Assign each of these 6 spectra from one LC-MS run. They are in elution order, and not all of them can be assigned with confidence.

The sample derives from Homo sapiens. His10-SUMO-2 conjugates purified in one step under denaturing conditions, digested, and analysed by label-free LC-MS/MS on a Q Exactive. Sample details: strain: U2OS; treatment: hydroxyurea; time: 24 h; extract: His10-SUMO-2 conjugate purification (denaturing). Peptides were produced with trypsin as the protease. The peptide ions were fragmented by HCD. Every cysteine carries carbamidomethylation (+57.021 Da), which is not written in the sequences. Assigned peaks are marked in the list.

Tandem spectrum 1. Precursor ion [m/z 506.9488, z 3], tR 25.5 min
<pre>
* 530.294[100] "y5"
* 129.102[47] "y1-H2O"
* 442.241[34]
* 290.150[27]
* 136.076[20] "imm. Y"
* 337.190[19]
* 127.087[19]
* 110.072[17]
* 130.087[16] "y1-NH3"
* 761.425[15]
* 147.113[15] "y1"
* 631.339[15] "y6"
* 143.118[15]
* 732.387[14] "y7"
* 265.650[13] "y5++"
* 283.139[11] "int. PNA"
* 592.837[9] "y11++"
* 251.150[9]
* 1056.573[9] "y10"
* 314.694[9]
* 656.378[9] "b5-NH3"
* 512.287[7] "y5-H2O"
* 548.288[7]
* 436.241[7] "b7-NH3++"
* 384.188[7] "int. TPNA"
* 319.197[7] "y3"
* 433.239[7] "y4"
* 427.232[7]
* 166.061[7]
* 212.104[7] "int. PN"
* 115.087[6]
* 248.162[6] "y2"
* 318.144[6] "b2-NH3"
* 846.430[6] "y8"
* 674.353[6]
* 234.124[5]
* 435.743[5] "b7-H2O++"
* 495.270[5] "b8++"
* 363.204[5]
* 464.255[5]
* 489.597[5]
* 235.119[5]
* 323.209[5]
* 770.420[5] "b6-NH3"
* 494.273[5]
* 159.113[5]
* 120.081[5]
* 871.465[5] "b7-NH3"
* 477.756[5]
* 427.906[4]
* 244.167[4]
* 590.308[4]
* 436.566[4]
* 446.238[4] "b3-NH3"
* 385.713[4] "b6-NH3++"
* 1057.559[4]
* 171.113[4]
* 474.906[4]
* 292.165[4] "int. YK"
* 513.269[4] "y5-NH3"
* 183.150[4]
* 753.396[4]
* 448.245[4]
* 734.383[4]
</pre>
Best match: (+43.01)-KYKPLNTTPNATK
Posterior probability: 99%
Alternatives: none found
Monoisotopic mass: 1517.8202 Da | Cleavages seen: 10 of 12 | Protein's organism: Homo sapiens | Residues whose order the peaks leave open: K1-Y2, P4-L5

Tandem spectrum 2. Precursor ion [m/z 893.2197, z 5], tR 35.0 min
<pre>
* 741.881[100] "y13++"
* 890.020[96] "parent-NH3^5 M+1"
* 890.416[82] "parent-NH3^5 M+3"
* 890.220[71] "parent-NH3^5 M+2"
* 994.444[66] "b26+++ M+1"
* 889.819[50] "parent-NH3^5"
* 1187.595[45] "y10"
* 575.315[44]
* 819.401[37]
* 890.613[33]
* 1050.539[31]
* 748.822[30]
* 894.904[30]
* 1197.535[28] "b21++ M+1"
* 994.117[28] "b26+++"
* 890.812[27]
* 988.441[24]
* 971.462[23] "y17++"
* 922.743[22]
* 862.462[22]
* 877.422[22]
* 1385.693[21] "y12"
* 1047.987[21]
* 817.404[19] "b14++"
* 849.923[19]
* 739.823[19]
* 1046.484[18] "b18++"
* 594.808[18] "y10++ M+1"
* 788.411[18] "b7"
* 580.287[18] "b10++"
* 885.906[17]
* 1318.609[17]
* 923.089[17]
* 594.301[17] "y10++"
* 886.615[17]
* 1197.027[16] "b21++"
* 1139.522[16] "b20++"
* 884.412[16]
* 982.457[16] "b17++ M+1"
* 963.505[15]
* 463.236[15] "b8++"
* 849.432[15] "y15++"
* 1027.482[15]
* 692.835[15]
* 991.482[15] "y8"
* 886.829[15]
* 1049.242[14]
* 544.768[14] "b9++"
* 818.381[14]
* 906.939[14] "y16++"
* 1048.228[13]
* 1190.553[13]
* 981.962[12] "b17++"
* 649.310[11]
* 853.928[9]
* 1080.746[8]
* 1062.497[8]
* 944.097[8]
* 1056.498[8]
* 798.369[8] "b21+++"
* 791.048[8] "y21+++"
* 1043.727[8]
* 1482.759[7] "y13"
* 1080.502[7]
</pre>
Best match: NRPGLSYHYAHSHLAEEEGEDKEDSQPPTPVSQRSEEQK
Posterior probability: 90%
Alternatives: none found
Monoisotopic mass: 4461.0494 Da | Cleavages seen: 16 of 38 | Protein's organism: Homo sapiens | Residues whose order the peaks leave open: N1-Y7, H11-L14, A15-E17, G19-E20, S25-Q26, P28-T29, P30-V31, S32-K39

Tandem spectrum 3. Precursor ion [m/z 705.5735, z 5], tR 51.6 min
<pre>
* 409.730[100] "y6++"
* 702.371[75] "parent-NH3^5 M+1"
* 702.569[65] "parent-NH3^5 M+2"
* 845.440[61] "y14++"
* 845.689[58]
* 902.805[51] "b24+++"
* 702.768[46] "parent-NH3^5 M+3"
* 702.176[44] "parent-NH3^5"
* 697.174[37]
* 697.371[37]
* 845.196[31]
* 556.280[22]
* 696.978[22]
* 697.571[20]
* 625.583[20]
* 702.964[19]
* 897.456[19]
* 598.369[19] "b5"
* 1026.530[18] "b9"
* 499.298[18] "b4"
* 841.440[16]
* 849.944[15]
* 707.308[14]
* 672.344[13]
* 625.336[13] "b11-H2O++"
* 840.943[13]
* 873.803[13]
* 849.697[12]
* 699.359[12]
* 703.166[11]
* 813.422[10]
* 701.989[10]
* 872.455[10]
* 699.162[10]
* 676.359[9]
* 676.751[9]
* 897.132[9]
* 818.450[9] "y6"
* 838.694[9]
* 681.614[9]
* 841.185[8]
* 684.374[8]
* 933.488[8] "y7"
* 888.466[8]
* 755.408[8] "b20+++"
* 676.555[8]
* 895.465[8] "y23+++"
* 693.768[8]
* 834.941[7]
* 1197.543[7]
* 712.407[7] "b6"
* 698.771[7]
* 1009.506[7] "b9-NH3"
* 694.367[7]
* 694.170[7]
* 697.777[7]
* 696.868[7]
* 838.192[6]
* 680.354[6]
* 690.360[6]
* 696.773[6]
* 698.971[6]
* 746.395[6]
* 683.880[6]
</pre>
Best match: (+43.01)-RSVLVNQADLQSARPRAETKPTEDLRSWEK
Posterior probability: 90%
Alternatives: none found
Monoisotopic mass: 3522.8291 Da | Cleavages seen: 9 of 29 | Protein's organism: Homo sapiens | Residues whose order the peaks leave open: R1-L4, A8-D9, L10-R16, A17-K20, P21-E23, L25-K30

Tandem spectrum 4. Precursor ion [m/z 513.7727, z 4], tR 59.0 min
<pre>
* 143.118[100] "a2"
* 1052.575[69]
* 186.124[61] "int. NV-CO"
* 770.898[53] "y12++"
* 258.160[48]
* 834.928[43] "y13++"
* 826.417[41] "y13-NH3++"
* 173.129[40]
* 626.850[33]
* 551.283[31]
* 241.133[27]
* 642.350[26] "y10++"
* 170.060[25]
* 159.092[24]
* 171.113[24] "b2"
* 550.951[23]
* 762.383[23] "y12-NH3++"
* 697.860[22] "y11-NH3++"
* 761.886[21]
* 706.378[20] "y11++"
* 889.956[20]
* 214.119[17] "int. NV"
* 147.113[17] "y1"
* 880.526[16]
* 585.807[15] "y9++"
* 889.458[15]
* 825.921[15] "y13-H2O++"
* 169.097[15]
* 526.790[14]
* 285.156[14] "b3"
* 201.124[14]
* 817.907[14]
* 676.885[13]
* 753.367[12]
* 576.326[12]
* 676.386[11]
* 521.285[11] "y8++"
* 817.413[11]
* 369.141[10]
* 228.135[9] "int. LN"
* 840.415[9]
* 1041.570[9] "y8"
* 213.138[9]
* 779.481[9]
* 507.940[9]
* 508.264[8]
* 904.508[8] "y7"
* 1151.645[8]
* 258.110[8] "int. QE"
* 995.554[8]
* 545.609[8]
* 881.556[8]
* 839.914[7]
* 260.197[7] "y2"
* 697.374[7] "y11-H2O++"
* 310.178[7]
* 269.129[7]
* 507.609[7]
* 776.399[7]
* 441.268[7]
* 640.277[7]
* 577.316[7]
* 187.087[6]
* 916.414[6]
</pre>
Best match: GLNVQEQLEHTRNCLLK
Posterior probability: 99%
Alternatives: none found
Monoisotopic mass: 2051.0582 Da | Cleavages seen: 11 of 16 | Protein's organism: Homo sapiens | Residues whose order the peaks leave open: G1-L2, T11-L15

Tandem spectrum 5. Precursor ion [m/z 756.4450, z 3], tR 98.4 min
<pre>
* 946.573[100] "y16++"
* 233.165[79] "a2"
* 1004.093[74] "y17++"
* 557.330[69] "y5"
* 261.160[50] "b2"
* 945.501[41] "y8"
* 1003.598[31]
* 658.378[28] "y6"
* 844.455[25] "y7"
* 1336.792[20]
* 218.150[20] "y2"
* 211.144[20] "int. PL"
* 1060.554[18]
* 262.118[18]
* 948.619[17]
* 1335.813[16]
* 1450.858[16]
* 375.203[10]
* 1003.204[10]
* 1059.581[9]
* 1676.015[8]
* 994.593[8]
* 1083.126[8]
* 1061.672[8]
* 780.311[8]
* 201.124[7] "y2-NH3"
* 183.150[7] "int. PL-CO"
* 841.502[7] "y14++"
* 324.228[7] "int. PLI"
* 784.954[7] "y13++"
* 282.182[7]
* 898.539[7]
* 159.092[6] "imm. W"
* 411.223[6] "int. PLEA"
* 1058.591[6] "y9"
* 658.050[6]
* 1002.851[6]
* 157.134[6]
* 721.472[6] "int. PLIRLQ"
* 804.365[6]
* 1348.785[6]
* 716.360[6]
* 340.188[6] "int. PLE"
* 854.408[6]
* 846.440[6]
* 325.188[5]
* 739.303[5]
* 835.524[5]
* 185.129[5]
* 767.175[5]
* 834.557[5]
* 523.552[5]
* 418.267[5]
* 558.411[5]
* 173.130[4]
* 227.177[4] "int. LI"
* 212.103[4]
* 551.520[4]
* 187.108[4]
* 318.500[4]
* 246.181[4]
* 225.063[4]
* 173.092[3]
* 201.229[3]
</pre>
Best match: LFN(+0.98)PLIRLQLLTWTPLEAK
Posterior probability: 50%
Alternatives: LFNPLIRLQLLTWTPLEAK as its M+1 isotope [45%]
Protein's organism: Homo sapiens

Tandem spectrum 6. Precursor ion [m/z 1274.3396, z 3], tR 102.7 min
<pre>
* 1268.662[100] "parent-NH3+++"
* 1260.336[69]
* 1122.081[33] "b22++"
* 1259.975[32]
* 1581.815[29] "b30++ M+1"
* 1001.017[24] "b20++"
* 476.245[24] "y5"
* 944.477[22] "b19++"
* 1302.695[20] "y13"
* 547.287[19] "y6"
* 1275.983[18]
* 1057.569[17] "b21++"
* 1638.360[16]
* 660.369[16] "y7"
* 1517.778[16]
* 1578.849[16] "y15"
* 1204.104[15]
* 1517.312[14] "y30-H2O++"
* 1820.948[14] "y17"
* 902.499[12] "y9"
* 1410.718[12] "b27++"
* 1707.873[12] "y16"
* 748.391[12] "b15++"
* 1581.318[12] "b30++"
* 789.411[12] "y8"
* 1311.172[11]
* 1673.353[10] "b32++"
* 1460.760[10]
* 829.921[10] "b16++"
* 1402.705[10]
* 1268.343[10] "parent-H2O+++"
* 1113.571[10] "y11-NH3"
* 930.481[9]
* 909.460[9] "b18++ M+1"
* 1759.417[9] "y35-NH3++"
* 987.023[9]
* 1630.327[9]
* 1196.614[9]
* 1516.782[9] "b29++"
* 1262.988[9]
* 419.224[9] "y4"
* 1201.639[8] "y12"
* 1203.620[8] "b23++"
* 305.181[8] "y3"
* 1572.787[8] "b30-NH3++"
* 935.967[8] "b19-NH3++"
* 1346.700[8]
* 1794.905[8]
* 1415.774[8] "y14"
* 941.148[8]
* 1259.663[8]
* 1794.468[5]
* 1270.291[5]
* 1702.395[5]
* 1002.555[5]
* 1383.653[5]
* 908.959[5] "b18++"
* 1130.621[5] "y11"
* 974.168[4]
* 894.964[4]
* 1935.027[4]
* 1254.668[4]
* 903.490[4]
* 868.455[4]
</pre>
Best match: (+43.01)-SRTTSHGRVGATAAVYSAAILEYLTAEVLELAGNASK
Posterior probability: 99%
Alternatives: none found
Monoisotopic mass: 3819.9755 Da | Cleavages seen: 19 of 36 | Protein's organism: Homo sapiens | Residues whose order the peaks leave open: S1-V15, S17-A18, A35-K37